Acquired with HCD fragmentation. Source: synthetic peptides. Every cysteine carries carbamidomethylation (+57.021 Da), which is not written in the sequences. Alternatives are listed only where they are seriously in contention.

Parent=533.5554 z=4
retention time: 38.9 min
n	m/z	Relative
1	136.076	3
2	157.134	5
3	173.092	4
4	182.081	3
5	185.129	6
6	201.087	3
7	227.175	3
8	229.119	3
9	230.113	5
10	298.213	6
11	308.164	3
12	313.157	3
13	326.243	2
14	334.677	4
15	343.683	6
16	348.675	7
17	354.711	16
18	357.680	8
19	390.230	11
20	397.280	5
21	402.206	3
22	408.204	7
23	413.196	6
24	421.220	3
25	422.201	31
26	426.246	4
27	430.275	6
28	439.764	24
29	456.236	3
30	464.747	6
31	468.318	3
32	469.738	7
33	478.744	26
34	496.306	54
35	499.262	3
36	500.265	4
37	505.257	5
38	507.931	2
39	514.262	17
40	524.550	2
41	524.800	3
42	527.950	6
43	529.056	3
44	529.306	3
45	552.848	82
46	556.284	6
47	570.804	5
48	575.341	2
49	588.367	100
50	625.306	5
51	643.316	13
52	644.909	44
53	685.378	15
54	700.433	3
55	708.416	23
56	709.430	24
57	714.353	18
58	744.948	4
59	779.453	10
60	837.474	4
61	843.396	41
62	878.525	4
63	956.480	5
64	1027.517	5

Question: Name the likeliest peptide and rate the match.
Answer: AGRDVGSAELALLVAPGKPRPG
Match confidence: 99%
Could also be: none found

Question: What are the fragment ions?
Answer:
* 588.367 = y12++
* 552.848 = y11++
* 496.306 = y10++
* 644.909 = y13++
* 843.396 = b9
* 422.201 = b9++
* 478.744 = b10++
* 439.764 = y9++
* 709.430 = y14++
* 708.416 = y7
* 714.353 = b8
* 514.262 = b11++
* 354.711 = y7++
* 643.316 = b7
* 390.230 = y8++
* 779.453 = y8
* 357.680 = b8++
* 348.675 = b8-H2O++
* 469.738 = b10-H2O++
* 185.129 = internal LA
* 556.284 = b6
* 413.196 = b9-H2O++
* 430.275 = y13+++
* 298.213 = internal LAL
* 570.804 = b12++
* 505.257 = b11-H2O++
* 1027.517 = b11
* 625.306 = b7-H2O
* 956.480 = b10
* 397.280 = internal ALLV
* 157.134 = internal LA-CO
* 426.246 = y4
* 744.948 = y15++
* 878.525 = y9
* 173.092 = y2
* 201.087 = internal AE
* 529.056 = precursor-H2O++++
* 499.262 = b5
* 227.175 = internal LL
* 313.157 = b7-H2O++
* 529.306 = precursor-H2O++++ M+1
* 326.243 = internal LLV

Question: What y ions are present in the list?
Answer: y2, y4, y7, y8, y9, y10, y11, y12, y13, y14 and y15.

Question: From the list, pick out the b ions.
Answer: b5, b6, b7, b8, b9, b10, b11 and b12.

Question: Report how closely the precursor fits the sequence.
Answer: Against the calculated m/z of 533.5550, the error is +0.7 ppm.

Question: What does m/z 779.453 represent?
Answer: m/z 779.453 is assigned as y8, that is, the last 8 residues (APGKPRPG), charge 1+.